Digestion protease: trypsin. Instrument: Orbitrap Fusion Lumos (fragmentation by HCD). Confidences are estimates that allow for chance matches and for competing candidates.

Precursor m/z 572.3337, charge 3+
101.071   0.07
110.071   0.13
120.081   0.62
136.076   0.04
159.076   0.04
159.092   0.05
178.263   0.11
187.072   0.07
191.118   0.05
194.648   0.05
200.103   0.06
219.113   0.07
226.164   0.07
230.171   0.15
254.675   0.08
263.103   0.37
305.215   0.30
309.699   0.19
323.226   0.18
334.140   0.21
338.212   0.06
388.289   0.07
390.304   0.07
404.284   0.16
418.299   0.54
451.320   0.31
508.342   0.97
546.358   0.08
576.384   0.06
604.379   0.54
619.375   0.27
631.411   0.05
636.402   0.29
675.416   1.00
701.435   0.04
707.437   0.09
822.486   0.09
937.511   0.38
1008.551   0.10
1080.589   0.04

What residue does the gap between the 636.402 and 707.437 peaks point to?
Gap: 71.035 | Match: alanine (A) | Residue mass: 71.037

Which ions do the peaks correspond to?
451.32: y1, 226.16: y1 2+, 508.34: y2, 254.68: y2 2+, 636.40: y3, 707.44: y4, 418.30: b1, 604.38: b2, 675.42: b3, 822.49: b4, 937.51: b5, 1008.55: b6, 619.38: y3-NH3, 390.30: a1, 576.38: a2, 159.08: internal-DA-CO, 187.07: internal-DA, 191.12: internal-AF-CO, 200.10: internal-AQ, 219.11: internal-AF, 263.10: internal-FD, 334.14: internal-AFD, 101.07: Imm-Q, 120.08: Imm-F, 159.09: Imm-W, 305.22: intact tag

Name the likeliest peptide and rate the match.
(tmtpro)-LWAFDAAQGK(tmtpro)
Posterior probability: 99%

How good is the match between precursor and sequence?
+5.4 ppm, based on a calculated m/z of 572.3306.